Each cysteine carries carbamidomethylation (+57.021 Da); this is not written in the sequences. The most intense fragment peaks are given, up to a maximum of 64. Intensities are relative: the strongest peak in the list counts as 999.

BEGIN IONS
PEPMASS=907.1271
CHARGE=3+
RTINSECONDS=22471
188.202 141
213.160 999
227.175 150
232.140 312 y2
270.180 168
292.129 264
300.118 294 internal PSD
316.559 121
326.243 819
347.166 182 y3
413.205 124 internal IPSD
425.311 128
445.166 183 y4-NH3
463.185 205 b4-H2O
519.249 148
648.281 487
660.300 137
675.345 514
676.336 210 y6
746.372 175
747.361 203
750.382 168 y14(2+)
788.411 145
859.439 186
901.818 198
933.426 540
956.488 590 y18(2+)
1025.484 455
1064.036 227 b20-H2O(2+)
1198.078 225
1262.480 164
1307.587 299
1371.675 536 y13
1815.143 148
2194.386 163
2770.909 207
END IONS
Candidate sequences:
* ESYTITIPSDLKPGDLVDVTLDN[+0.9840]GR (prob. 0.90)
Chemical formula: C118H191N29O44
Precursor error: -0.2 ppm
Share of listed intensity explained: 30%
Backbone bonds with an ion: 6 of 24
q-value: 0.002
From protein: Cytoplasmic aconitate hydratase (TRIADDRAFT_63287, B3RTH5)
Neutral mass: 2718.359 Da

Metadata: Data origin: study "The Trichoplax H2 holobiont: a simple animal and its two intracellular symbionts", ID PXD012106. Derived from Trichoplax sp. H2. Experimental condition: material: whole animals. Peptides were produced with trypsin as the protease. Acquisition details: instrument Q Exactive, fragmentation HCD.